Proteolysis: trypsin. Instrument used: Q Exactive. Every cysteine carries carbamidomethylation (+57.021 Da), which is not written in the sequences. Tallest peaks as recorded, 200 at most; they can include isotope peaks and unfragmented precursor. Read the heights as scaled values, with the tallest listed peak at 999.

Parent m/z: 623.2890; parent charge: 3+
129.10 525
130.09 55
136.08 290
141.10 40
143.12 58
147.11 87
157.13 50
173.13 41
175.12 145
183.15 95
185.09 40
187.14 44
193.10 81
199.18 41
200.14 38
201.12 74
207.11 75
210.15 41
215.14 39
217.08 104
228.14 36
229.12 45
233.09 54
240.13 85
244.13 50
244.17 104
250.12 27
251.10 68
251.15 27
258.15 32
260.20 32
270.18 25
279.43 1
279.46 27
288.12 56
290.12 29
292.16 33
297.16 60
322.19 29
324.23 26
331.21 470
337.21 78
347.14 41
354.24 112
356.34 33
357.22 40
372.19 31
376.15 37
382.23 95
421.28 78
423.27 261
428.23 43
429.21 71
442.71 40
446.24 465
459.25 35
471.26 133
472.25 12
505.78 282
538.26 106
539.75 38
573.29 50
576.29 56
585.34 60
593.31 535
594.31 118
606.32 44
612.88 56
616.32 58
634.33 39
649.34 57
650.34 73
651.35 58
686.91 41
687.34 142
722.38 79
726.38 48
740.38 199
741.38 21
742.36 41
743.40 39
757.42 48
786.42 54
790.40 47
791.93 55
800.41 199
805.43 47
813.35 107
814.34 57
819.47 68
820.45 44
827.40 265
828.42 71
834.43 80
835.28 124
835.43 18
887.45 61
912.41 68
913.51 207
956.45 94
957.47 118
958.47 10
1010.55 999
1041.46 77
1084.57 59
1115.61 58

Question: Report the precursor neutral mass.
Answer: Subtract 1.00728 from the m/z and multiply the result by 3: 1866.845 Da.

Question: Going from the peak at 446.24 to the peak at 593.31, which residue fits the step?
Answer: Gap of 147.07 observed, consistent with residue mass 147.07 for phenylalanine (F).

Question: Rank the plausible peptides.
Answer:
1. YDYKGEGVESFFN[Deamidated]GVR (0.98)

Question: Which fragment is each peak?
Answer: 593.31 y5 | 331.21 y3 | 446.24 y4 | 136.08 immonium Y | 827.40 y7 | 740.38 y6 | 175.12 y1 | 594.31 y5 isotope | 813.35 b7 | 956.45 y8 | 1041.46 b9 | 429.21 y4-NH3 | 251.10 a2 | 912.41 b8 | 297.16 y5(2+) | 576.29 y5-NH3 | 428.23 y4-H2O | 372.19 int. KGEG | 741.38 y6 isotope

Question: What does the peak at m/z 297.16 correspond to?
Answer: The peak at m/z 297.16 comes from y5(2+), that is, the last 5 residues (FNGVR), charge 2+.